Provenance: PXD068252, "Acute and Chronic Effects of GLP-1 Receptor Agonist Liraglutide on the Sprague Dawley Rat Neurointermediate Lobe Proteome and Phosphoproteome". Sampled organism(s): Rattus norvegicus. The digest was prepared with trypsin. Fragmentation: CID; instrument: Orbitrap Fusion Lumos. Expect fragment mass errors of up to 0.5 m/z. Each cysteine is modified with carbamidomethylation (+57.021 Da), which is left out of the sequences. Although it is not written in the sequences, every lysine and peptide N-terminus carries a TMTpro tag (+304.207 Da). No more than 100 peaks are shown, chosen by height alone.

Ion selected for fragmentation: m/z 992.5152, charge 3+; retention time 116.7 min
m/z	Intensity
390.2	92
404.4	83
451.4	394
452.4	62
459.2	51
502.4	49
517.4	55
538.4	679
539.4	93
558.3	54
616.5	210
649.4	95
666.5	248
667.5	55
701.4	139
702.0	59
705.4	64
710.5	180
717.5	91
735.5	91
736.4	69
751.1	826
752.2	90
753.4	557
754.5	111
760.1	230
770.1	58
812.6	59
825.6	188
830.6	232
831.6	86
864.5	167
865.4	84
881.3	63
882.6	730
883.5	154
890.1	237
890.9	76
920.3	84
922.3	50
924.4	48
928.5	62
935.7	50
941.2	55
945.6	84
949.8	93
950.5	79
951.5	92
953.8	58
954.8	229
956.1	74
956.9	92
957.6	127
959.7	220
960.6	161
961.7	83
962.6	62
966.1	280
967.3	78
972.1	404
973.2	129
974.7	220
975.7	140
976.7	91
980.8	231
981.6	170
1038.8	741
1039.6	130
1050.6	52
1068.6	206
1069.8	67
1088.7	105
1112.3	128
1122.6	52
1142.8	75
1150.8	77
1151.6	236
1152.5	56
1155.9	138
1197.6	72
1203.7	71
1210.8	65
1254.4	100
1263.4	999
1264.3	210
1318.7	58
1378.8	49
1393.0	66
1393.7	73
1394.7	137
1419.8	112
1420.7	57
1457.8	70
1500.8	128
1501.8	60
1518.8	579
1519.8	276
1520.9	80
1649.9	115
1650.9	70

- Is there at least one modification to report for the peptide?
  No, nothing to report.

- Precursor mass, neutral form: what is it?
  2974.524 Da; that is (m/z − 1.00728) times 3.

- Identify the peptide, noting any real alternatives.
  VLVTIEEDDTVMEESVESQSK (confidence 0.99)

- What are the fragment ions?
  404.4 [b1]; 451.4 [y1]; 452.4 [y1 iso1]; 517.4 [b2]; 538.4 [y2]; 539.4 [y2 iso1]; 616.5 [b3]; 649.4 [y3-17]; 666.5 [y3]; 667.5 [y3 iso1]; 701.4 [b10-18(2+)]; 710.5 [b10(2+)]; 717.5 [b4]; 735.5 [y4-18]; 751.1 [b11-18(2+)]; 753.4 [y4]; 754.5 [y4 iso1]; 760.1 [b11(2+)]; 770.1 [y11-18(2+)]; 812.6 [b5-18]; 825.6 [b12(2+)]; 830.6 [b5]; 831.6 [b5 iso1]; 864.5 [y5-18]; 865.4 [y5-18 iso1]; 882.6 [y5]; 883.5 [y5 iso1]; 890.1 [b13(2+)]; 945.6 [b14-18(2+)]; 954.8 [b14(2+)]; 959.7 [b6]; 960.6 [b6 iso1]; 981.6 [y6]; 1038.8 [b16-18(2+)]; 1050.6 [y7-18]; 1068.6 [y7]; 1069.8 [y7 iso1]; 1088.7 [b7]; 1112.3 [b17(2+)]; 1155.9 [b18(2+)]; 1197.6 [y8]; 1203.7 [b8]; 1210.8 [b19-18(2+)]; 1263.4 [b20(2+)]; 1318.7 [b9]; 1419.8 [b10]; 1420.7 [b10 iso1]; 1457.8 [y10]; 1500.8 [b11-18]; 1501.8 [b11-18 iso1]; 1518.8 [b11]; 1519.8 [b11 iso1]; 1649.9 [b12]; 1650.9 [b12 iso1]

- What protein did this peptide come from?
  N-acetylneuraminic acid synthase (Sialic acid synthase) (Predicted), isoform CRA_b (Nans_predicted, A6IJC3), residues 263 to 283.